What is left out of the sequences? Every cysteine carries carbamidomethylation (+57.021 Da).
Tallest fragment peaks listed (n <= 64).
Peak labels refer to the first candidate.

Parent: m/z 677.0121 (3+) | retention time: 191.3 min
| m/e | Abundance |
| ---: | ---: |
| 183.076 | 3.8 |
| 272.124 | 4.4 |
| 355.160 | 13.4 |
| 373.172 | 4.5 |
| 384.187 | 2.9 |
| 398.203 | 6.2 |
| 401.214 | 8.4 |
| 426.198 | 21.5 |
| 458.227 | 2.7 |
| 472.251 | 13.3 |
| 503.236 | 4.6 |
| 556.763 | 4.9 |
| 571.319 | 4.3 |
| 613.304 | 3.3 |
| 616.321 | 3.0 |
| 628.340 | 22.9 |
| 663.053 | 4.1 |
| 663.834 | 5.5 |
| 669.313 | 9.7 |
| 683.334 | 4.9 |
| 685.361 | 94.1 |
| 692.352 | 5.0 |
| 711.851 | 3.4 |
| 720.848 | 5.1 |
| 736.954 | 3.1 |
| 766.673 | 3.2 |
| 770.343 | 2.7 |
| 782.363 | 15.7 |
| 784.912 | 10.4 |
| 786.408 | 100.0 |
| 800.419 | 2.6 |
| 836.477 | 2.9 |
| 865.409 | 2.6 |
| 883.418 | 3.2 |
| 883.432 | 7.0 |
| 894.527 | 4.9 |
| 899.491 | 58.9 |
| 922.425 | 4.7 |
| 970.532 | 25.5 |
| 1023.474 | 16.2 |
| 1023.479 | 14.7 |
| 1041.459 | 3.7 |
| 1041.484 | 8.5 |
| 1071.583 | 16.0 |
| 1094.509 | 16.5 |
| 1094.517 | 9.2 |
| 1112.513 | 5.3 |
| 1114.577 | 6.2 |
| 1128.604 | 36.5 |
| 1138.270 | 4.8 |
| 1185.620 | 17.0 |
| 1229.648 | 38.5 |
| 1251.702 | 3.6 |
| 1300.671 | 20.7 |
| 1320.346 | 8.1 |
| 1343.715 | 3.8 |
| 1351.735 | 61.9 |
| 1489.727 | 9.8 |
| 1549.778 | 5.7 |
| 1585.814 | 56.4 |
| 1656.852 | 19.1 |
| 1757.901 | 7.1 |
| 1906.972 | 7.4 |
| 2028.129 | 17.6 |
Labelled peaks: b2-H2O (183.076) | b3 (272.124) | b4-H2O (355.160) | b4 (373.172) | y3-NH3 (384.187) | y3 (401.214) | b5-H2O (426.198) | internal PSTAT (458.227) | y4 (472.251) | y5 (571.319) | y6 (628.340) | y7 (685.361) | b9-H2O (782.363) | y8 (786.408) | b10-H2O (883.418) | y9 (899.491) | y10 (970.532) | b12-H2O (1041.484) | y11 (1071.583) | b13-H2O (1112.513) | y12 (1128.604) | y13 (1229.648) | y14 (1300.671) | y17 (1585.814) | y18 (1656.852) | y19 (1757.901)
Ranked matches:
1) [Acetyl]-SAATAPSTATGTALTGGVAPER | near certain
Elemental formula: C84H141N25O33 | Monoisotopic mass: 2028.0124 Da | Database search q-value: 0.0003 | Protein match: SUN domain-containing protein (LOC112288892, A0A2K1JVS6) | Protein positions: 2-23 | Taxon: Physcomitrium patens | Order not shown by the fragments: S1-A3, P6-T8, P20-R22

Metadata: Organism of origin: Physcomitrium patens. Protease: trypsin. The peptides were measured on LTQ Orbitrap Velos.